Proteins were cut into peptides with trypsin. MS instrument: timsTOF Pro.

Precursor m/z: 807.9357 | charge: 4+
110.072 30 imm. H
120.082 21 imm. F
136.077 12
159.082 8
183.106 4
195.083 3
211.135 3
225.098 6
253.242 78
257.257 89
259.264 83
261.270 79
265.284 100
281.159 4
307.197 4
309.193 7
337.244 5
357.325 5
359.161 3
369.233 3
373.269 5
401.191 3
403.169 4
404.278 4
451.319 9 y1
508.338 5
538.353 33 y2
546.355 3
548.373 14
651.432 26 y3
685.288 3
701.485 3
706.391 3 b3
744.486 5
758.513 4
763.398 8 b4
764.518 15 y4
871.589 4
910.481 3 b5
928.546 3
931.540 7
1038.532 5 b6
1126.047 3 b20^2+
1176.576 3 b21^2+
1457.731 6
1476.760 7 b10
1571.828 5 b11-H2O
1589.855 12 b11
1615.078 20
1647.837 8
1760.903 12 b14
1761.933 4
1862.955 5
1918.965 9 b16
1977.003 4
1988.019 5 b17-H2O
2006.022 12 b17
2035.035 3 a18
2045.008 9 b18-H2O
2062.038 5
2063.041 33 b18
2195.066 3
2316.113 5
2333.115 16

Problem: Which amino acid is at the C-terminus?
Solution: That is lysine (K).

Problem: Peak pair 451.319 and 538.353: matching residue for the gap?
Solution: A gap of 87.034 fits serine (S), residue mass 87.032.

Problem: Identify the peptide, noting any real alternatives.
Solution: [TMTpro]-C[Carbamidomethyl]LQGFQLTHSLGGGTGSGMGTLLISK[TMTpro]
Certainty: very high, 99%

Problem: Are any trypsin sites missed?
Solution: Count: 0.